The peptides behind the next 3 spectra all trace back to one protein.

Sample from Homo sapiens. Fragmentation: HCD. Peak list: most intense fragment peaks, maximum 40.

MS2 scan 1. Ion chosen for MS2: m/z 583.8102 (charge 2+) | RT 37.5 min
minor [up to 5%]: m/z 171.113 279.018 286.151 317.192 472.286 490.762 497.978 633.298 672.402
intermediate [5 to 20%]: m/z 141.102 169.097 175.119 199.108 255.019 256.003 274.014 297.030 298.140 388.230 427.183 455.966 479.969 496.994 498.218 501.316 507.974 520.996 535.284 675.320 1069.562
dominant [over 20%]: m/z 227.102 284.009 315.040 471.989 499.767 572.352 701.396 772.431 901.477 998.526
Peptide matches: {"PAPEAEALAAAR": "99%"}
Annotation: 141.102 -> a2, 169.097 -> b2, 175.119 -> y1, 199.108 -> int PE-CO, 227.102 -> int PE, 298.140 -> int APE, 317.192 -> y3, 388.230 -> y4, 427.183 -> int PEAE, 490.762 -> y10-H2O²⁺, 498.218 -> int PEAEA, 499.767 -> y10²⁺, 501.316 -> y5, 535.284 -> y11²⁺, 572.352 -> y6, 701.396 -> y7, 772.431 -> y8, 901.477 -> y9, 998.526 -> y10, 1069.562 -> y11

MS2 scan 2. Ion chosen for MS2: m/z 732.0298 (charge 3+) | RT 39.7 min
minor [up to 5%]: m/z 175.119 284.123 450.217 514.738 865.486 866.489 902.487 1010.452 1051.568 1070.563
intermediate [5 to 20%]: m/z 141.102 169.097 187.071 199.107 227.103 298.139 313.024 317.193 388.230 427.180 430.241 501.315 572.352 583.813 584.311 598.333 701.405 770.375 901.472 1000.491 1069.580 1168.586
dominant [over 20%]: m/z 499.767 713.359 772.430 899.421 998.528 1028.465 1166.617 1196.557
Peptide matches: {"RATTPADGEEPAPEAEALAAAR": "99%"}
Annotation: 141.102 -> int PA-CO, 169.097 -> int PA, 175.119 -> y1, 187.071 -> int AD, 199.107 -> int TP, 227.103 -> int EP, 284.123 -> int PAD, 298.139 -> int EPA, 317.193 -> y3, 388.230 -> y4, 427.180 -> int EEPA, 430.241 -> b4, 450.217 -> b9²⁺, 499.767 -> y10²⁺, 501.315 -> y5, 514.738 -> b10²⁺, 572.352 -> y6, 583.813 -> y12²⁺, 584.311 -> y12²⁺ isotope, 598.333 -> b6, 713.359 -> b7, 770.375 -> b8, 772.430 -> y8, 899.421 -> b9, 901.472 -> y9, 998.528 -> y10, 1010.452 -> b10-H2O, 1028.465 -> b10, 1166.617 -> y12, 1196.557 -> b12

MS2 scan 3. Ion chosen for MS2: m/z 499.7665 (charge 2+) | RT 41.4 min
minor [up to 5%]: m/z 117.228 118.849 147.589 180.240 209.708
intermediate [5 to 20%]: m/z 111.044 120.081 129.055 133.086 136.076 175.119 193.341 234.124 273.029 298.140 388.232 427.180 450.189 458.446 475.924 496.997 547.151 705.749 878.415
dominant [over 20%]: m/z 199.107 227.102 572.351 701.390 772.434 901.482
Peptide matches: {"PEAEALAAAR": "99%"}
Annotation: 175.119 -> y1, 199.107 -> a2, 227.102 -> b2, 298.140 -> b3, 388.232 -> y4, 427.180 -> b4, 572.351 -> y6, 701.390 -> y7, 772.434 -> y8, 901.482 -> y9

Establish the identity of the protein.
EKC/KEOPS complex subunit TP53RK (TP53RK, Q96S44).

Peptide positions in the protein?
RATTPADGEEPAPEAEALAAAR (5-26), PAPEAEALAAAR (15-26), PEAEALAAAR (17-26).

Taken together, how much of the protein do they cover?
They account for 22 of the protein's 253 residues (9%).